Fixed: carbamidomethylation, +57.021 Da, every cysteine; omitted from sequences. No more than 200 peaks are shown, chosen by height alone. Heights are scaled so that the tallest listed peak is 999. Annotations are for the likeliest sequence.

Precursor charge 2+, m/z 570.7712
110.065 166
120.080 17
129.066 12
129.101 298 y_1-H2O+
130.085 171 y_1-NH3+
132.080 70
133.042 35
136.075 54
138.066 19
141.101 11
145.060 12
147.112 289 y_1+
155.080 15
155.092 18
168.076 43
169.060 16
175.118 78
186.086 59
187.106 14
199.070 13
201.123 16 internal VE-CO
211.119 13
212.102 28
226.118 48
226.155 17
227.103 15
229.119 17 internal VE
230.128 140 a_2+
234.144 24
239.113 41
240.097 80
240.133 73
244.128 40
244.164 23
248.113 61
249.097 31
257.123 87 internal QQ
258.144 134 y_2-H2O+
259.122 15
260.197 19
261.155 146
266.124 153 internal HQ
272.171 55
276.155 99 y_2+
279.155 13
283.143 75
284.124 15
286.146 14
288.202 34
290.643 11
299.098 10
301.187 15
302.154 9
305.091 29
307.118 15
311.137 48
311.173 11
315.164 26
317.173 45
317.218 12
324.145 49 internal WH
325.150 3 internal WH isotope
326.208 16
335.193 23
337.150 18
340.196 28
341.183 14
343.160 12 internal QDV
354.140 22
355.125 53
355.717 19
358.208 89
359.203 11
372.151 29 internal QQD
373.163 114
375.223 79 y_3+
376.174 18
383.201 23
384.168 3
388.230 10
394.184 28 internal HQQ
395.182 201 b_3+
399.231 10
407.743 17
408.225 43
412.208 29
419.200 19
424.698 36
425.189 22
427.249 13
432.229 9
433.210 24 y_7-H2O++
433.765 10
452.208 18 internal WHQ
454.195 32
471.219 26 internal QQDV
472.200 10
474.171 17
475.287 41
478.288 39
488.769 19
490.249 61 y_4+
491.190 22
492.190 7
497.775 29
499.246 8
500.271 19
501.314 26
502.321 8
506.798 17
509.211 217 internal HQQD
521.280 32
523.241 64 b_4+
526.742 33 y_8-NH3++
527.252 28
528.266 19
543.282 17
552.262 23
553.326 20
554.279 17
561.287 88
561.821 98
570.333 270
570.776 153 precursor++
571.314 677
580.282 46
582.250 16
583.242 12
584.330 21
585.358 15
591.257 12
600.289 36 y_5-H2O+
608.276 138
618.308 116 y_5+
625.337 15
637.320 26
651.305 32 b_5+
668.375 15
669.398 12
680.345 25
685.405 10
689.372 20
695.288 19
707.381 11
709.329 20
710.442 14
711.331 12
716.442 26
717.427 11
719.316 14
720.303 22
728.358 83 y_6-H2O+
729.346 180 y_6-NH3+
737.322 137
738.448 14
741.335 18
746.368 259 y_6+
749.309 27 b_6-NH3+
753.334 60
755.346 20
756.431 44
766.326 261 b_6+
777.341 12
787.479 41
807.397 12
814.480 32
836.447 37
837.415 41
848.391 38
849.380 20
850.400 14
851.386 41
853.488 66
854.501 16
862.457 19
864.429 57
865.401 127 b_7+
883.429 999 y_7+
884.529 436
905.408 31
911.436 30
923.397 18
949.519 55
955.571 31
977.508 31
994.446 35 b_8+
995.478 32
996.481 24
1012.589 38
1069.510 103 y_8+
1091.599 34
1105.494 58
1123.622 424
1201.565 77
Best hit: AWHQQDVEK 90%
Modifications: none; Matched intensity: 41%; Cleavages seen: 8 of 8

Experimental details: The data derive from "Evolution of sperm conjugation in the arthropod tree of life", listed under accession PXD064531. Recorded for this sample: organism: Cuerna striata; material: spermatostyles (pooled from several males); extract: SDS-PAGE gel slice, in-gel tryptic digest; fraction: gel slice 2. The digestion used trypsin. Which instrument? Orbitrap Fusion Lumos.